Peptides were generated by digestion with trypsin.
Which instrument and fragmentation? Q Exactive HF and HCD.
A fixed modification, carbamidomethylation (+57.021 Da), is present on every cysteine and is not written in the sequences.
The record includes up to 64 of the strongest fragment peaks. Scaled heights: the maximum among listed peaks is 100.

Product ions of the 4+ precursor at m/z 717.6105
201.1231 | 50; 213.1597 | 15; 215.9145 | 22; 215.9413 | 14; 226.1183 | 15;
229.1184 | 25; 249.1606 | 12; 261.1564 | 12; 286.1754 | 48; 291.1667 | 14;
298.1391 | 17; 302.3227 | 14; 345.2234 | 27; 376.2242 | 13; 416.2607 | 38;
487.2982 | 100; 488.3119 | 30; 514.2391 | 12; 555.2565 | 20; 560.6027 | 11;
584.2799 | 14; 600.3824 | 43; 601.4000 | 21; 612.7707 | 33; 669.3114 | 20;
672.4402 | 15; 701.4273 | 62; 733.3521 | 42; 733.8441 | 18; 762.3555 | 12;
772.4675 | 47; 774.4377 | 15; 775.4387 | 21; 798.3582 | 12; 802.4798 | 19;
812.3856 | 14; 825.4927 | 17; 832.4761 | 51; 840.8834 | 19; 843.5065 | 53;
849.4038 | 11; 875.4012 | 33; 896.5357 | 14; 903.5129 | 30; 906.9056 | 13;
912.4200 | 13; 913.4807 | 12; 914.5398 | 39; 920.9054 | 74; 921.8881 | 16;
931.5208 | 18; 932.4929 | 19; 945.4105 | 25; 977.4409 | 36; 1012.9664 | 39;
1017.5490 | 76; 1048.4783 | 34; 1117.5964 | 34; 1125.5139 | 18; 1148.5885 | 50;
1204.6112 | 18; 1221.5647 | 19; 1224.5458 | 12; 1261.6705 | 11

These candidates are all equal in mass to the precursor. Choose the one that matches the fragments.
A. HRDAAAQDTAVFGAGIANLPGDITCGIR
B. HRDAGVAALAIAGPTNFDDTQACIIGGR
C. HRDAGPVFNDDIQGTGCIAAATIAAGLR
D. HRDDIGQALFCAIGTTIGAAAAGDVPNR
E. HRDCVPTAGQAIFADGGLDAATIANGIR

C: HRDAGPVFNDDIQGTGCIAAATIAAGLR. b and y ions matched in the spectrum: 1 for A, 1 for B, 19 for C, 0 for D and 1 for E.

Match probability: 99%
Fragment ions: 487.30 = y5+, 920.91 = b17++, 701.43 = y7+, 843.51 = y9+, 201.12 = internal-DI-CO, 286.18 = internal-ATI, 772.47 = y8+, 600.38 = y6+, 733.35 = b13++, 914.54 = y10+, 1012.97 = b19++, 416.26 = y4+, 977.44 = b18++, 1048.48 = b20++, 612.77 = b11++, 345.22 = y3+, 229.12 = internal-DI, 555.26 = b10++, 669.31 = b12++, 840.88 = b16++, 1125.51 = b22-H2O++, 825.49 = y9-H2O+, 226.12 = internal-AGP, 812.39 = b15++, 896.54 = y10-H2O+, 1224.55 = b11+